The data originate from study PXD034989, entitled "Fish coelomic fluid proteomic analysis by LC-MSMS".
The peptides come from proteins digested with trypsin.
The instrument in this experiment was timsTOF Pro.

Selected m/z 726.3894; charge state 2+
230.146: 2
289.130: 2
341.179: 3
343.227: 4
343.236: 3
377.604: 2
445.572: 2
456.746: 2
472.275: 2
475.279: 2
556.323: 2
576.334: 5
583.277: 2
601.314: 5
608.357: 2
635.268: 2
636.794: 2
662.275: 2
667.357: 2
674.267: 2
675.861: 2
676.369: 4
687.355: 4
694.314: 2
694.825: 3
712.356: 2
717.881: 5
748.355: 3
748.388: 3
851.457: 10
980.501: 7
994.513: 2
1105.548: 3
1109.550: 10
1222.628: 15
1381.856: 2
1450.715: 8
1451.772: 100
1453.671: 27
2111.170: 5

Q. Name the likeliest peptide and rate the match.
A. TKIEEFQTQISK
Confidence: 0.99

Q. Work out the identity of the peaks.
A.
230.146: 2 [b2]
289.130: 2 [unassigned]
341.179: 3 [unassigned]
343.227: 4 [unassigned]
343.236: 3 [b3]
377.604: 2 [unassigned]
445.572: 2 [unassigned]
456.746: 2 [unassigned]
472.275: 2 [b4]
475.279: 2 [y4]
556.323: 2 [unassigned]
576.334: 5 [y5]
583.277: 2 [unassigned]
601.314: 5 [b5]
608.357: 2 [unassigned]
635.268: 2 [unassigned]
636.794: 2 [unassigned]
662.275: 2 [unassigned]
667.357: 2 [y11-NH3²⁺]
674.267: 2 [unassigned]
675.861: 2 [y11²⁺]
676.369: 4 [unassigned]
687.355: 4 [y6-NH3]
694.314: 2 [unassigned]
694.825: 3 [unassigned]
712.356: 2 [unassigned]
717.881: 5 [precursor-NH3²⁺]
748.355: 3 [unassigned]
748.388: 3 [b6]
851.457: 10 [y7]
980.501: 7 [y8]
994.513: 2 [unassigned]
1105.548: 3 [b9]
1109.550: 10 [y9]
1222.628: 15 [y10]
1381.856: 2 [unassigned]
1450.715: 8 [unassigned]
1451.772: 100 [precursor]
1453.671: 27 [unassigned]
2111.170: 5 [unassigned]